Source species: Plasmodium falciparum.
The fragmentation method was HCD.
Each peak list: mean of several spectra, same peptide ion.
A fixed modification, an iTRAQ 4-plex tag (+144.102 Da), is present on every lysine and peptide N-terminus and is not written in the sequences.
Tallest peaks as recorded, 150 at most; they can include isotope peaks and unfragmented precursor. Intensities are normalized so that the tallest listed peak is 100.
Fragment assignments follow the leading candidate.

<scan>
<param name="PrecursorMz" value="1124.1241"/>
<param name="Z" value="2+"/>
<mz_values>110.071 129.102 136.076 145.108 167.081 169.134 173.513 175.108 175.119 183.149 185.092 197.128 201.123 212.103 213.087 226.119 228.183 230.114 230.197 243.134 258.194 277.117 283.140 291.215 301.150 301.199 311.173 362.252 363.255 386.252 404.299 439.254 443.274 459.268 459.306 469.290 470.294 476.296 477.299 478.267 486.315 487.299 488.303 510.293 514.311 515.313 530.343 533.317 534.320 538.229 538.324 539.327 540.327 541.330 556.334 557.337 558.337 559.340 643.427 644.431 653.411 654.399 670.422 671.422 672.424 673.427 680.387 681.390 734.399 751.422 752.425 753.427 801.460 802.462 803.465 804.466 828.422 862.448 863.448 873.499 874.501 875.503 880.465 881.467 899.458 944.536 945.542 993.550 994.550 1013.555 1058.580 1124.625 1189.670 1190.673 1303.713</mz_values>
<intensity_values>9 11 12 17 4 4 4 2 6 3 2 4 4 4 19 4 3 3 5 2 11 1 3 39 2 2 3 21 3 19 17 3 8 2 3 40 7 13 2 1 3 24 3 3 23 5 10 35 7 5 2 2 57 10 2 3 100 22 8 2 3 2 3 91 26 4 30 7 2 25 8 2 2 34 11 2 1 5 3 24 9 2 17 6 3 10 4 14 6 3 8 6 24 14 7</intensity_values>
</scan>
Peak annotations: 291.215 is y1 | 362.252 is y2 | 476.296 is y3 | 533.317 is y4 | 680.387 is y5 | 751.422 is y6 | 880.465 is y7 | 993.550 is y8 | 1189.670 is y10 | 1303.713 is y11 | 258.194 is b1 | 386.252 is b2 | 487.299 is b3 | 558.337 is b4 | 671.422 is b5 | 802.462 is b6 | 873.499 is b7 | 944.536 is b8 | 1058.580 is b9 | 459.268 is y3-NH3 | 515.313 is y4-H2O | 734.399 is y6-NH3 | 862.448 is y7-H2O | 469.290 is b3-H2O | 540.327 is b4-H2O | 653.411 is b5-H2O | 654.399 is b5-NH3 | 230.197 is a1 | 459.306 is a3 | 530.343 is a4 | 643.427 is a5 | 169.134 is int PV-CO | 197.128 is int PV | 212.103 is int NP | 230.114 is int QT | 243.134 is int LE | 283.140 is int ANP | 301.150 is int QTA | 311.173 is int NPV | 439.254 is int PVLE | 510.293 is int PVLEA | 145.108 is cleaved tag | 363.255 is y2 M+1 | 470.294 is b3-H2O M+1 | 477.299 is y3 M+1 | 488.303 is b3 M+1 | 534.320 is y4 M+1 | 541.330 is b4-H2O M+1 | 559.340 is b4 M+1 | 644.431 is a5 M+1 | 672.424 is b5 M+1 | 673.427 is b5 M+2 | 681.390 is y5 M+1 | 752.425 is y6 M+1 | 753.427 is y6 M+2 | 803.465 is b6 M+1 | 804.466 is b6 M+2 | 863.448 is y7-H2O M+1 | 874.501 is b7 M+1 | 875.503 is b7 M+2 | 881.467 is y7 M+1 | 945.542 is b8 M+1 | 994.550 is y8 M+1 | 1190.673 is y10 M+1
Sequence: IQTAIMAANPVLEAFGNAK
Confidence in the match: secure
Modifications: only the fixed ones | Formula: C95[13C]6H167N25[15N]2O28S | Explained intensity: 84% | Protein match: Myosin-A (MyoA, Q8IDR3) | Position in protein: 220-238 | Species: Plasmodium falciparum | Order not shown by the fragments: P10-V11